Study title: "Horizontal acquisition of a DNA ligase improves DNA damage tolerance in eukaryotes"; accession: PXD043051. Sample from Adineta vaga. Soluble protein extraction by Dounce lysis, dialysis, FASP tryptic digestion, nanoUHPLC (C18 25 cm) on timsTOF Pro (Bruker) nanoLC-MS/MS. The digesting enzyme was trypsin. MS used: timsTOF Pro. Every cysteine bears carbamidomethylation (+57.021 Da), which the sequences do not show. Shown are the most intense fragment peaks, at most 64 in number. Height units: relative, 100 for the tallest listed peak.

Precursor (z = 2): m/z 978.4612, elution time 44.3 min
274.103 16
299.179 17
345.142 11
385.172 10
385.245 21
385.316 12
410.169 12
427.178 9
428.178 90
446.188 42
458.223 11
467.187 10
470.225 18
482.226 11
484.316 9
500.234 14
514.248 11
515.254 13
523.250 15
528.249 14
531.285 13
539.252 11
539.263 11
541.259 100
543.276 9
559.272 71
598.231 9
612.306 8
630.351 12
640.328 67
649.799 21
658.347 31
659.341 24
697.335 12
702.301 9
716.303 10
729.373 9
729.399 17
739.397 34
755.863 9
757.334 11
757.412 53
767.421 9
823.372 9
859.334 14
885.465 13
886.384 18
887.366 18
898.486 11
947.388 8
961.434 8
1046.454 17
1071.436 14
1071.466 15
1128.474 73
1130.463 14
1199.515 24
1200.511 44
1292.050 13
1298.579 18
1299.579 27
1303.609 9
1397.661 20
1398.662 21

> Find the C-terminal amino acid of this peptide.
Histidine, H.

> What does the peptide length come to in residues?
A total of 20 residues.

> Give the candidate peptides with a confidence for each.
{"TGDATIVVAGGQESMSQAPH": 0.99}

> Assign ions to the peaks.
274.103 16 b3
299.179 17 ?
345.142 11 b4
385.172 10 ?
385.245 21 int. ATIV
385.316 12 ?
410.169 12 ?
427.178 9 ?
428.178 90 b5-18
446.188 42 b5
458.223 11 ?
467.187 10 ?
470.225 18 ?
482.226 11 ?
484.316 9 ?
500.234 14 ?
514.248 11 ?
515.254 13 ?
523.250 15 ?
528.249 14 ?
531.285 13 ?
539.252 11 y5
539.263 11 ?
541.259 100 b6-18
543.276 9 ?
559.272 71 b6
598.231 9 ?
612.306 8 ?
630.351 12 a7
640.328 67 b7-18
649.799 21 y13(2+)
658.347 31 b7
659.341 24 ?
697.335 12 ?
702.301 9 ?
716.303 10 ?
729.373 9 ?
729.399 17 ?
739.397 34 b8-18
755.863 9 y15(2+)
757.334 11 y7
757.412 53 b8
767.421 9 ?
823.372 9 ?
859.334 14 ?
885.465 13 b10
886.384 18 y8
887.366 18 ?
898.486 11 ?
947.388 8 ?
961.434 8 ?
1046.454 17 ?
1071.436 14 ?
1071.466 15 y10
1128.474 73 y11
1130.463 14 ?
1199.515 24 y12
1200.511 44 ?
1292.050 13 ?
1298.579 18 y13
1299.579 27 y13 13C
1303.609 9 ?
1397.661 20 y14
1398.662 21 y14 13C

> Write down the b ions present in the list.
b3, b4, b5, b6, b7, b8 and b10.

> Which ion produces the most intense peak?
Identity of m/z 541.259: b6-18 - the first 6 residues (TGDATI), charge 1+ after loss of water.